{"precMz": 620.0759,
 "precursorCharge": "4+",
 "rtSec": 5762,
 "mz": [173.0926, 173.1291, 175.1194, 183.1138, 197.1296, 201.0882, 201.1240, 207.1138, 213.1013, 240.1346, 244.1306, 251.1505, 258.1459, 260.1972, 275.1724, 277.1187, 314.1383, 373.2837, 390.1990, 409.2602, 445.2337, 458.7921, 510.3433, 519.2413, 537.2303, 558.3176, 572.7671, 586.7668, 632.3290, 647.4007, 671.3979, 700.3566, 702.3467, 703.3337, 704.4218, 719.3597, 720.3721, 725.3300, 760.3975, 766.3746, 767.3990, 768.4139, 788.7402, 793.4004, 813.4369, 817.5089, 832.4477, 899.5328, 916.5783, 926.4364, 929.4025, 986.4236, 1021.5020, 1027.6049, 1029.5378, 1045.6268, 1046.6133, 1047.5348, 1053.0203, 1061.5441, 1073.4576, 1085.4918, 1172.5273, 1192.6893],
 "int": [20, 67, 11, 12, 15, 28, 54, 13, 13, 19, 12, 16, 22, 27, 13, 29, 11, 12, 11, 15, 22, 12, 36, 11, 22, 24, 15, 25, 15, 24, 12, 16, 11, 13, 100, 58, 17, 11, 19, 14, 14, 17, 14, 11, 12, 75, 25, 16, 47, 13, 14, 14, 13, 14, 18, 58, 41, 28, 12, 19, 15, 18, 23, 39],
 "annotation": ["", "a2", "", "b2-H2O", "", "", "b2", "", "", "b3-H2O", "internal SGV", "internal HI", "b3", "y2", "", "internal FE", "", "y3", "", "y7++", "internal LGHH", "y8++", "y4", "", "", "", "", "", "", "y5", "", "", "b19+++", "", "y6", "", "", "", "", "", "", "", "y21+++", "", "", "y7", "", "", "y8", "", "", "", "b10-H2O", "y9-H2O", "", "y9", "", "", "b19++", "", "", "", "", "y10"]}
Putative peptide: ISGVNGTHIC[Carbamidomethyl]M[Oxidation]VFEVLGHHLLK (confidence 99%)
Monoisotopic mass: 2476.2719 Da | Error: +1.0 ppm | Matched intensity: 52% | Backbone bonds with an ion: 12 of 21 | Protein: SRSF protein kinase 1 (SRPK1, Q96SB4) | Position in protein: 153-174 | Neutral mass: 2476.274 Da
Probable second peptide in the scan: AELGTDLLSQLSLEDQK, 3+, precursor 620.66. Ions: 201.0882 b2, 275.1724 y2, 390.1990 y3, 519.2413 y4, 632.3290 y5, 700.3566 b7, 719.3597 y6, 813.4369 b8, 832.4477 y7, 1047.5348 y9

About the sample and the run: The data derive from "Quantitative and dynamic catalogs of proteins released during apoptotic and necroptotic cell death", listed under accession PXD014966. The sample under study is from Homo sapiens. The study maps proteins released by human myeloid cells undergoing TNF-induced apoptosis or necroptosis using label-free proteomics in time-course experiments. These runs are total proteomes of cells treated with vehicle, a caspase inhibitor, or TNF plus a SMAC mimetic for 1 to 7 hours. Conditions of this sample: time: 7 h; method: label-free. The proteins were cleaved with trypsin. How were the ions fragmented? By HCD.